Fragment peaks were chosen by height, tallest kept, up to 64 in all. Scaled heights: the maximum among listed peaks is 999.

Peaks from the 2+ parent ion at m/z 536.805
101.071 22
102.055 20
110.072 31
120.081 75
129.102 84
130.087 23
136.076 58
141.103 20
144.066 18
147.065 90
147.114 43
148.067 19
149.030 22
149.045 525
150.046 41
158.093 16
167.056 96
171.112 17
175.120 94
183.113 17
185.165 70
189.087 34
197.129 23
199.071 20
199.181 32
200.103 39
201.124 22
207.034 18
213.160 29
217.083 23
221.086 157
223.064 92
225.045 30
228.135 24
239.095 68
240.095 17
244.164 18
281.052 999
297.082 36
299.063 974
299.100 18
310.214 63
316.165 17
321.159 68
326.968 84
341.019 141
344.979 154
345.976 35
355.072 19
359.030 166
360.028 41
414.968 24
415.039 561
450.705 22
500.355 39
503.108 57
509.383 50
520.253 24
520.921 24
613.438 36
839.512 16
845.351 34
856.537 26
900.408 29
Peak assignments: 175.120 [y1 +R]; 500.355 [y4 +LIV]; 613.438 [y5 +I]; 856.537 [y7 +NE]; 217.083 [b2 +DT]; 158.093 [y1-NH3]; 839.512 [y7-NH3]; 199.071 [b2-H2O]; 189.087 [a2]; 102.055 [immonium E]
Possible peptides:
#1 DTNEILIVR, 90%
Modifications: none
Theoretical neutral mass: 1071.5924 Da
Intensity explained: 6%
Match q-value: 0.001
From protein: Mitochondrial tRNA-specific 2-thiouridylase 1 (SLM3, Q12093)
Residues: 305-313
Species: Saccharomyces cerevisiae
Order not shown by the fragments: D1-T2, N3-E4, L6-V8

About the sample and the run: The sample was obtained from Saccharomyces cerevisiae. Recorded for this sample: material: mitochondria; genotype: fmp40 deletion; method: Orbitrap Exploris 480, DDA positive mode. Digested with trypsin. Fragmented by HCD.